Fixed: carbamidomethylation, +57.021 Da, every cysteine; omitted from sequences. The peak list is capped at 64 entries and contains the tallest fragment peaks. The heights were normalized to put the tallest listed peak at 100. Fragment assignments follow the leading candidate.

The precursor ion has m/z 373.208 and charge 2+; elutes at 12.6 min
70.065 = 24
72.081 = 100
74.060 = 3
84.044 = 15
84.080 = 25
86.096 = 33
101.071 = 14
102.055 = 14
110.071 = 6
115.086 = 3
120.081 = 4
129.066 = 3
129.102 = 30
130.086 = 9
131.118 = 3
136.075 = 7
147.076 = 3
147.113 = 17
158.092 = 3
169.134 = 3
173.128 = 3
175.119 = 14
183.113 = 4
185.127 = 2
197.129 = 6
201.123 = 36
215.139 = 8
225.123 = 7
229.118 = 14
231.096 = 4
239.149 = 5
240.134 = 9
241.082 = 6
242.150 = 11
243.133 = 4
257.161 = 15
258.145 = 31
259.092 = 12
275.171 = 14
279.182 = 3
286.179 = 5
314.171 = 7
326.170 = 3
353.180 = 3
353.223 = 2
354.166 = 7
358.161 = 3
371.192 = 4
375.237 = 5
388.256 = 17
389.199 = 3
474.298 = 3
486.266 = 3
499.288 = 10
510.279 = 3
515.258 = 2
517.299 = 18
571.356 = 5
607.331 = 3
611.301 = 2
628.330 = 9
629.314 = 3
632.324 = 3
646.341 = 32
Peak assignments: 147.113 y(1) | 517.299 y(5) | 632.324 y(6) | 229.118 b(2) | 129.102 y(1)-H2O | 130.086 y(1)-NH3 | 499.288 y(5)-H2O | 201.123 a(2) | 371.192 internal-AEGL | 84.044 immonium E-H2O | 84.080 immonium K-NH3 | 86.096 immonium L/I | 102.055 immonium E
Proposed peptide: LDAEGLK, 0.50
Measured neutral mass: 744.401 Da

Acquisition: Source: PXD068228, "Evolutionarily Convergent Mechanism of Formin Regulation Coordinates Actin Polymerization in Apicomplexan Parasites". Species: Toxoplasma gondii ME49. Sample details: strain: ME49; extract: in-gel tryptic digest. Protein digestion was performed with trypsin. MS instrument: Orbitrap Eclipse.